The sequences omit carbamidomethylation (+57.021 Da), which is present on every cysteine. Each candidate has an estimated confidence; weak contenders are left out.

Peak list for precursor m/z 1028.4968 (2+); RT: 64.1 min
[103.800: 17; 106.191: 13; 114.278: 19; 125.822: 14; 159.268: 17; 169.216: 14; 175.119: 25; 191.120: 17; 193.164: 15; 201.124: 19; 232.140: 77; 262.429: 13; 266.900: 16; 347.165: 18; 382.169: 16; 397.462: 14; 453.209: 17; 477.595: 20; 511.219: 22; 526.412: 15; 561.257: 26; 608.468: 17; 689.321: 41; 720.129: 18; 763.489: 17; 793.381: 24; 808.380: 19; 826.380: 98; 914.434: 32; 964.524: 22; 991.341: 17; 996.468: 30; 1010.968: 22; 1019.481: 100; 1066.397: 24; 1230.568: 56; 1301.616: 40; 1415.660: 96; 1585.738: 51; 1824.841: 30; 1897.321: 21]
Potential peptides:
1) EVNGAGINASFAVHQDVDGR, probability 99%
Modified residues: none; Chemical formula: C86H134N28O31; Bond coverage: 12 of 19; Neutral mass: 2054.979 Da; Order not fixed by the main ion series: E1-V2, N3-A5, G6-I7, S10-F11, A12-V13, D16-V17
What each peak is:
[103.800: 17 ?; 106.191: 13 ?; 114.278: 19 ?; 125.822: 14 ?; 159.268: 17 ?; 169.216: 14 ?; 175.119: 25 y1; 191.120: 17 ?; 193.164: 15 ?; 201.124: 19 a2; 232.140: 77 y2; 262.429: 13 ?; 266.900: 16 ?; 347.165: 18 y3; 382.169: 16 b4-H2O; 397.462: 14 ?; 453.209: 17 b5-H2O; 477.595: 20 ?; 511.219: 22 b6-NH3; 526.412: 15 ?; 561.257: 26 y5; 608.468: 17 ?; 689.321: 41 y6; 720.129: 18 ?; 763.489: 17 ?; 793.381: 24 y15²⁺; 808.380: 19 b9-H2O; 826.380: 98 y7; 914.434: 32 y18²⁺; 964.524: 22 ?; 991.341: 17 ?; 996.468: 30 y9; 1010.968: 22 ?; 1019.481: 100 precursor-H2O²⁺; 1066.397: 24 ?; 1230.568: 56 y11; 1301.616: 40 y12; 1415.660: 96 y13; 1585.738: 51 y15; 1824.841: 30 b18; 1897.321: 21 ?]

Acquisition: The sample is from Marchantia polymorpha. The sample: run type: fraction series; material: thallus with rhizoids; pooled conditions: Tak-1, Tak-2, Mpfer-1, Mpmri-1; extract: strong cation exchange fractionation; fraction: SCX fraction 7. Protein digestion was performed with trypsin. Fragmentation by HCD; spectra measured on Q Exactive Plus.